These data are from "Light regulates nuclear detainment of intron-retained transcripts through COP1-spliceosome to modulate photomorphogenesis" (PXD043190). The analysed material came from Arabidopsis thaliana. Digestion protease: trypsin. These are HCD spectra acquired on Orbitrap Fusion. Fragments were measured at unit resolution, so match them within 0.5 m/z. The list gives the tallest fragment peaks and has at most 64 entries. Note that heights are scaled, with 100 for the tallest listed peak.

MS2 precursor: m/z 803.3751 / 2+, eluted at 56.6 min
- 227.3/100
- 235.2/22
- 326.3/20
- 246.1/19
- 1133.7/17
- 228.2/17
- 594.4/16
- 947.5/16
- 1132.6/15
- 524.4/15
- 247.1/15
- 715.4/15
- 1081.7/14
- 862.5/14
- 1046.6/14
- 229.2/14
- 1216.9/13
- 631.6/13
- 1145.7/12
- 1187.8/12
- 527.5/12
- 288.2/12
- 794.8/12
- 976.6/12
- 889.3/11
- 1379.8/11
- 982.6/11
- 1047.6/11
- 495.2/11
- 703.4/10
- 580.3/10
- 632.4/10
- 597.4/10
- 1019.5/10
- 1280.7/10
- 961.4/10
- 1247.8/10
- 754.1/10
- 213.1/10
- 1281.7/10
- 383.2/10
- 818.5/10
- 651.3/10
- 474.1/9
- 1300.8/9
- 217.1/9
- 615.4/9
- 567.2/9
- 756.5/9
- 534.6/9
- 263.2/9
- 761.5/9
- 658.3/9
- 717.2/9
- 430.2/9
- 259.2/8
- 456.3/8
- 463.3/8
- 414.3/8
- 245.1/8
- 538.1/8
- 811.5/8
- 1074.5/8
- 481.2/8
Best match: ILVFDEADHM(ox)LATD
Estimated probability: 99%
Mods: oxidation on M10
Precursor mass error: -2.2 ppm
Intensity explained: 32%
Cleavages seen: 9 of 13
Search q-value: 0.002
Measured neutral mass: 1604.736 Da
Matched peaks: y2 at 235.2, y6 at 703.4, y7 at 818.5, y8 at 889.3, y10 at 1133.7, y11 at 1280.7, y12 at 1379.8, b2 at 227.3, b3 at 326.3, b10 at 1187.8, b11 at 1300.8, y2-H2O at 217.1, y3-H2O at 288.2, y11 M+1 at 1281.7